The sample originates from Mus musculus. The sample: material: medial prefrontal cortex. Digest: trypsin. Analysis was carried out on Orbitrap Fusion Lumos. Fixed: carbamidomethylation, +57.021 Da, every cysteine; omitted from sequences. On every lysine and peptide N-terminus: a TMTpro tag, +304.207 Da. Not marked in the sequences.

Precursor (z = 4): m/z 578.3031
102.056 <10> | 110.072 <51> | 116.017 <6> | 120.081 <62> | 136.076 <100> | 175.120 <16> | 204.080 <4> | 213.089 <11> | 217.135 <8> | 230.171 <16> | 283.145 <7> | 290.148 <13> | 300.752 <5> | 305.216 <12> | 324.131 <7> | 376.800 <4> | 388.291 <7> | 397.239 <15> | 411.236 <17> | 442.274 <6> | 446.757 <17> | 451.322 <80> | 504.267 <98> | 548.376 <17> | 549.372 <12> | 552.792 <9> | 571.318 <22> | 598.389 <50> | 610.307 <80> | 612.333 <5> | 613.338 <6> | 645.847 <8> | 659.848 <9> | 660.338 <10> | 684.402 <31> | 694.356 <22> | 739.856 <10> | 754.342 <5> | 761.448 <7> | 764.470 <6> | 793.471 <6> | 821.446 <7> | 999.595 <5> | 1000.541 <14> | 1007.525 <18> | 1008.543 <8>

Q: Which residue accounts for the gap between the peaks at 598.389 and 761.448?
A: The residue matching the gap of 163.059 is tyrosine (Y), residue mass 163.063.

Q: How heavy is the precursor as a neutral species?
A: 2309.183 Da, which is the difference m/z − 1.00728 multiplied by 4.

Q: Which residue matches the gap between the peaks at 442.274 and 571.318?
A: For a gap of 129.044, the match is glutamate (E), with residue mass 129.043.

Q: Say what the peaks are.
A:
y1	451.32
y2	598.39
y3	761.45
b1	442.27
b2	571.32
b3	684.40
b4++	411.24
b5++	446.76
b6	1007.53
b6++	504.27
b7++	552.79
b8++	610.31
b9++	659.85
b10++	739.86
int(DP)	213.09
int(HAD)	324.13
immonium E	102.06
immonium H	110.07
immonium F	120.08
immonium Y	136.08
cleaved tag	305.22

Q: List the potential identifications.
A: HELHADPDVCAYFK
Probability correct: 0.99

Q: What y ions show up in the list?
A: y1, y2 and y3.